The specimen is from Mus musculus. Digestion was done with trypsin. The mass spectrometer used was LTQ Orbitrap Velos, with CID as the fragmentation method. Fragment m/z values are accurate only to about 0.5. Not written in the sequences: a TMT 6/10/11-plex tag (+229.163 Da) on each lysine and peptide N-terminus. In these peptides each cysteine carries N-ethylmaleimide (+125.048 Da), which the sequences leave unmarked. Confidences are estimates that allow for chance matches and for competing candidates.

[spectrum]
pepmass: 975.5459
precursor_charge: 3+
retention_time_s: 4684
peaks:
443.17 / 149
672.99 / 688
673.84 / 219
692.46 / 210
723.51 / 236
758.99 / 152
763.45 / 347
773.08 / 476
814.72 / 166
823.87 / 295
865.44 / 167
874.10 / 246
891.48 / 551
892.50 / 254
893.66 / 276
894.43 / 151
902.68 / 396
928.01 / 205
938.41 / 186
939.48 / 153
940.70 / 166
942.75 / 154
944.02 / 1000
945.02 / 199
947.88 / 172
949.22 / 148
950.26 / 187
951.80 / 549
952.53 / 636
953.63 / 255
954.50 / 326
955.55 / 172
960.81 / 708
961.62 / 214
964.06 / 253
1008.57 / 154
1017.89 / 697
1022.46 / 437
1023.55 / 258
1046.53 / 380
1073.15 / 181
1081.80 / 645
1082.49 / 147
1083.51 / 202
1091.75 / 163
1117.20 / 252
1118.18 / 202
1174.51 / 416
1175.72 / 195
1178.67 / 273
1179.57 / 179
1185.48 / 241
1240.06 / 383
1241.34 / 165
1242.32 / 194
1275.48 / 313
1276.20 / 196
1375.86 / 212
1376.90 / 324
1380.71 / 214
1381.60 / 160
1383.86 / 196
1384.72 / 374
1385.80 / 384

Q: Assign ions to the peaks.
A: 443.17 is b2; 672.99 is b8²⁺; 692.46 is y4; 723.51 is b9²⁺; 763.45 is y5; 773.08 is b10²⁺; 814.72 is b11-H2O²⁺; 823.87 is b11²⁺; 874.10 is b12²⁺; 891.48 is y7; 892.50 is y7 iso1; 893.66 is b13-H2O²⁺; 902.68 is b13²⁺; 952.53 is b14²⁺; 1008.57 is b15-H2O²⁺; 1017.89 is b15²⁺; 1022.46 is y8; 1023.55 is y8 iso1; 1046.53 is b16²⁺; 1081.80 is b17²⁺; 1117.20 is b18²⁺; 1174.51 is b19²⁺; 1178.67 is y10; 1179.57 is y10 iso1; 1185.48 is y19²⁺; 1240.06 is b20²⁺; 1275.48 is b21²⁺; 1380.71 is y12; 1381.60 is y12 iso1

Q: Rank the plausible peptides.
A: NVLTNTKDTVTTGVMGAANMAK
Estimated probability: 99%
Not ruled out: nothing close

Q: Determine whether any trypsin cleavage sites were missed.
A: Yes, 1; the enzyme did not cut after K7.